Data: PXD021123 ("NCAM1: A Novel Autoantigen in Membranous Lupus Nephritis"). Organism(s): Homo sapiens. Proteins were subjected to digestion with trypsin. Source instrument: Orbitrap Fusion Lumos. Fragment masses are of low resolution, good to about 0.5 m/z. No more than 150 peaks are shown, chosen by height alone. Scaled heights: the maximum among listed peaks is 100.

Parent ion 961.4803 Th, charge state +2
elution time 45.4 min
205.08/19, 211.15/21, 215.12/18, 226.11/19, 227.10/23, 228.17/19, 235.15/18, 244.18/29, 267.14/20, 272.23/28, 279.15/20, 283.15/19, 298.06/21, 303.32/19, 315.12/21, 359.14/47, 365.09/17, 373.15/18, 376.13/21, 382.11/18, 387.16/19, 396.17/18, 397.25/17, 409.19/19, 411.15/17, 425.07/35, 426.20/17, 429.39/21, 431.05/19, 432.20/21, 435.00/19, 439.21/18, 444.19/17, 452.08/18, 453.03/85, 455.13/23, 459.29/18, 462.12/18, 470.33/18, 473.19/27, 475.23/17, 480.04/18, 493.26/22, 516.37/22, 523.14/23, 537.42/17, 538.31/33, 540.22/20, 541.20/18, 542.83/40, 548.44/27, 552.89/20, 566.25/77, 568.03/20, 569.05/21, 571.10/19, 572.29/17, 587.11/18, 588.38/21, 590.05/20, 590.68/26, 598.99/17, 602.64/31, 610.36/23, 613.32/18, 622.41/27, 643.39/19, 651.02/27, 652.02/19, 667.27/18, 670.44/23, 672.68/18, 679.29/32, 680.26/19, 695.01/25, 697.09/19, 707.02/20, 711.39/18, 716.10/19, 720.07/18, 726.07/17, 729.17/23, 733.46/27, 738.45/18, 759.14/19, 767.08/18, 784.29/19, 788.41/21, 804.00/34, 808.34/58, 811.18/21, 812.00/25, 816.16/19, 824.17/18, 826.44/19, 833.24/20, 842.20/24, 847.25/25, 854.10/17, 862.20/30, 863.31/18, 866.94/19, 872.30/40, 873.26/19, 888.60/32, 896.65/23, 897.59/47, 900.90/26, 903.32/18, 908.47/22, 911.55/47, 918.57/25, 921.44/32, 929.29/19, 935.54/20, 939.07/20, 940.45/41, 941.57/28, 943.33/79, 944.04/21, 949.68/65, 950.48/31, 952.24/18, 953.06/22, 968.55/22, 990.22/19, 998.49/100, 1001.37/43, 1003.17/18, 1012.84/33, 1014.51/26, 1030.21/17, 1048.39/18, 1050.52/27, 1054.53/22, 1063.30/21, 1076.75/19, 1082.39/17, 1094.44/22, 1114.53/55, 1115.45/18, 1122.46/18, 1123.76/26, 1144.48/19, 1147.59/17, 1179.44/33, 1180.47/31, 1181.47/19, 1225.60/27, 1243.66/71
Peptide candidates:
  ADEHILELEAEELAPSR 0.99
Formula: C82H132N22O31
Monoisotopic mass: 1920.9429 Da
Matched intensity: 19%
Bonds covered: 8 of 16
From protein: Exocyst complex component 3-like protein 2 (EXOC3L2, Q2M3D2)
Protein positions: 190-206
Precursor neutral mass: 1920.946 Da
Order not fixed by the main ion series: A1-E3, A10-A14, P15-R17
Labelled peaks:
298.06  b3-H2O+
359.14  y3+
453.03  b4+
566.25  b5+
679.29  b6+
784.29  y7-NH3+
804.00  y14++
808.34  b7+
872.30  y8+
873.26  y8+ 13C
921.44  b8+
1001.37  y9+
1050.52  b9+
1114.53  y10+
1115.45  y10+ 13C
1225.60  y11-H2O+
1243.66  y11+